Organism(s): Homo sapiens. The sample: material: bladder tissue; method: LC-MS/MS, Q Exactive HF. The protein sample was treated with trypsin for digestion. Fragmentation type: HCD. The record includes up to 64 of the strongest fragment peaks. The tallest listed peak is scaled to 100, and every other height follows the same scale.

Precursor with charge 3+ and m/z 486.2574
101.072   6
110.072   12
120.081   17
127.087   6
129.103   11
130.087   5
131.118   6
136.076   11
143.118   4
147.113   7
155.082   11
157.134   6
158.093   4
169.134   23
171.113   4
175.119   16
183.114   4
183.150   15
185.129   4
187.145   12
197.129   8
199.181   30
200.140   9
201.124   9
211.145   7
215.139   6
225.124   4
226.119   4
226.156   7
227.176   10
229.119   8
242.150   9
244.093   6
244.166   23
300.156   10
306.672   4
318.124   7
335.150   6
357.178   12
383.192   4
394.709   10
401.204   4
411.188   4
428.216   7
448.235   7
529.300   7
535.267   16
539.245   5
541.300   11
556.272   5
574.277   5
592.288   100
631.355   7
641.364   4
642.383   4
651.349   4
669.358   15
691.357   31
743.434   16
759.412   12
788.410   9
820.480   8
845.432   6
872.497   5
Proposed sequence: LQDLAAGPVGSLC[Carbamidomethyl]R, secure
Mods: carbamidomethylation on C13
Formula: C61H105N19O20S
Error: -0.0 ppm
Intensity explained: 58%
Protein: Protein NCBP2AS2 (NCBP2AS2, Q69YL0)
Interpreted peaks: y5 at 592.288, y6 at 691.357, int PV-CO at 169.134, y1 at 175.119, y4 at 535.267, b7 at 669.358, b3 at 357.178, b5 at 541.300, int GP at 155.082, y7 2+ at 394.709, int DLA at 300.156, y7 at 788.410, b2 at 242.150, int SL at 201.124, int DL at 229.119, int PV at 197.129, y2-NH3 at 318.124, int QDLA at 428.216, y3 at 448.235, y2 at 335.150, y8 at 845.432, int GP-CO at 127.087, int LA-CO at 157.134, imm. Q at 101.072, int QD at 244.093, y5-H2O at 574.277, int LA at 185.129, int SL-H2O at 183.114, a7 at 641.364, b7-H2O at 651.349, b2-NH3 at 225.124, int AGP at 226.119, y1-NH3 at 158.093